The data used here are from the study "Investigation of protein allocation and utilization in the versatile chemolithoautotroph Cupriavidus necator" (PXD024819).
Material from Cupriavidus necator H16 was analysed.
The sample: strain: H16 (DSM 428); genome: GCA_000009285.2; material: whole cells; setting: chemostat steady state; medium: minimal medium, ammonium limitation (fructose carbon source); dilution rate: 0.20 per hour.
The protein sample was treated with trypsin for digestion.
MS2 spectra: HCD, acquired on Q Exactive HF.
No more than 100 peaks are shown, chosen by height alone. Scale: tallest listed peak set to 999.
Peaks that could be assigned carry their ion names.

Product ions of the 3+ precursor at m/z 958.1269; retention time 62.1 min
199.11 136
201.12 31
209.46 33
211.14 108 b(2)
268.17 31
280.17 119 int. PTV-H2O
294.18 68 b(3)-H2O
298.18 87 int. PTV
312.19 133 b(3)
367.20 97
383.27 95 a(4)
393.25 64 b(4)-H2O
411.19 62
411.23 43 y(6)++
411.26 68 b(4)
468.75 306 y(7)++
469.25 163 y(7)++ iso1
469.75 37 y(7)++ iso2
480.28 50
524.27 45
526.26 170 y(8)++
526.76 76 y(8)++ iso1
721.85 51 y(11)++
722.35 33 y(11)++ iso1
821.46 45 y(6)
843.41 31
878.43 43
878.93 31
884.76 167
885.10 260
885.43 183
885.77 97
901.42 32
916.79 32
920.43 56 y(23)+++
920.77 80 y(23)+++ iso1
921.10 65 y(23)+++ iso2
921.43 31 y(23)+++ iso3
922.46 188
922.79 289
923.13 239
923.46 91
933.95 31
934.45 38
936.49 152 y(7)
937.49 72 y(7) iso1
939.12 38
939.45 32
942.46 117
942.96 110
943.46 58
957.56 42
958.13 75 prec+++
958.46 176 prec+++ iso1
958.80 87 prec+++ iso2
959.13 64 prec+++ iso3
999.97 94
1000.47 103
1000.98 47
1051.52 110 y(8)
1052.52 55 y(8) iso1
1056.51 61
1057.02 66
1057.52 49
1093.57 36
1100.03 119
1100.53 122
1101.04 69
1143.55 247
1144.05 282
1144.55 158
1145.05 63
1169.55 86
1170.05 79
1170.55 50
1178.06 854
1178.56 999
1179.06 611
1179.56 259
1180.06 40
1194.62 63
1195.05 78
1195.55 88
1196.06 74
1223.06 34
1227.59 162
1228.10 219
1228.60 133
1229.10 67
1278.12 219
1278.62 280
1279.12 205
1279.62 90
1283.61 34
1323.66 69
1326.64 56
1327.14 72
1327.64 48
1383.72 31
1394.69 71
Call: IPTVC[Carbamidomethyl]SSLDQSLEYLDN[Deamidated]DREFLTR
Probability: 90%
Theoretical neutral mass: 2871.3597 Da; Precursor mass error: -0.3 ppm; Share of listed intensity explained: 23%; Cleavages seen: 8 of 23; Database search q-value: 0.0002; Protein: Glutamine synthetase (BJN34_11900, A0A1U9UPR5); Precursor neutral mass: 2871.359 Da; Order taken from the database: C5-E13, Y14-D16, R19-R24